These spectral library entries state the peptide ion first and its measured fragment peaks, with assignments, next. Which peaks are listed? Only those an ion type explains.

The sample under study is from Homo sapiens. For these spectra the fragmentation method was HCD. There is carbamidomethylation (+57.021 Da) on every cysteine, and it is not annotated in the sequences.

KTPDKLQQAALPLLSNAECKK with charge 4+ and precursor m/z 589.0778
129.102 : 1.00 <y1-H2O>
836.393 : 1.00 <y7>
597.846 : 0.96 <b11²⁺>
580.312 : 0.51 <y10²⁺>
949.479 : 0.51 <y8>
541.304 : 0.44 <b10²⁺>
1159.616 : 0.38 <y10>
749.361 : 0.33 <y6>
646.374 : 0.29 <b12²⁺>
230.150 : 0.27 <b2>
702.914 : 0.25 <b13²⁺>
635.319 : 0.24 <y5>
183.150 : 0.21 <internal LP-CO>
708.718 : 0.20 <y19³⁺>
418.700 : 0.20 <y7²⁺>
211.144 : 0.18 <internal LP>
475.245 : 0.15 <y8²⁺>
564.280 : 0.15 <y4>
819.369 : 0.15 <y7-NH3>
1062.559 : 0.13 <y9>
532.795 : 0.12 <b10-NH3²⁺>
435.238 : 0.12 <y3>
213.125 : 0.12 <b2-NH3>
532.301 : 0.11 <b10-H2O²⁺>
289.132 : 0.10 <internal CK>
1194.691 : 0.10 <b11>
637.865 : 0.10 <b12-NH3²⁺>
185.129 : 0.09 <internal AL>
147.113 : 0.09 <y1>
531.796 : 0.09 <y19⁴⁺>
375.183 : 0.09 <y6²⁺>
571.801 : 0.08 <y10-NH3²⁺>
212.139 : 0.08 <b2-H2O>
275.208 : 0.08 <y2>
732.339 : 0.08 <y6-NH3>
Match confidence: high, 99%

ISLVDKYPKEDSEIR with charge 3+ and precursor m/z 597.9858
973.490 : 1.00 <y8>
173.128 : 0.35 <a2>
201.122 : 0.29 <b2>
1136.552 : 0.28 <y9>
839.931 : 0.23 <y14²⁺>
244.128 : 0.23 <y4-NH3²⁺>
288.202 : 0.21 <y2>
504.275 : 0.20 <y4>
690.339 : 0.15 <y11²⁺>
748.343 : 0.14 <y6>
739.874 : 0.12 <y12²⁺>
487.248 : 0.12 <y8²⁺>
175.118 : 0.12 <y1>
619.303 : 0.12 <y5>
632.827 : 0.12 <y10²⁺>
796.417 : 0.11 <y13²⁺>
568.781 : 0.10 <y9²⁺>
296.195 : 0.10 <b3-H2O>
1379.670 : 0.08 <y11>
506.258 : 0.08 <internal VDKY>
407.190 : 0.08 <internal DKY>
876.440 : 0.07 <y7>
343.196 : 0.06 <internal VDK>
226.154 : 0.06 <internal PK>
136.075 : 0.06 <immonium Y>
183.112 : 0.06 <b2-H2O>
415.216 : 0.04 <internal SLVD>
Match confidence: high, 99%

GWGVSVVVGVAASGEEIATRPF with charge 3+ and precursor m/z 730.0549
263.140 : 1.00 <y2>
591.328 : 0.96 <y5>
520.290 : 0.54 <y4>
704.412 : 0.46 <y6>
244.109 : 0.38 <b2>
1019.517 : 0.35 <y9>
1106.552 : 0.34 <y10>
833.456 : 0.31 <y7>
301.130 : 0.30 <b3>
419.242 : 0.24 <y3>
1177.590 : 0.22 <y11>
1248.626 : 0.19 <y12>
568.290 : 0.18 <b6-H2O>
216.114 : 0.17 <a2>
667.358 : 0.16 <b7-H2O>
400.199 : 0.16 <b4>
372.205 : 0.16 <a4>
962.500 : 0.14 <y8>
685.372 : 0.12 <b7>
841.462 : 0.12 <b9>
784.440 : 0.12 <b8>
469.219 : 0.12 <b5-H2O>
1404.723 : 0.11 <y14>
586.300 : 0.11 <b6>
940.530 : 0.11 <b10>
823.453 : 0.10 <b9-H2O>
286.178 : 0.08 <internal VSV>
329.195 : 0.08 <internal ATR>
Match confidence: high, 99%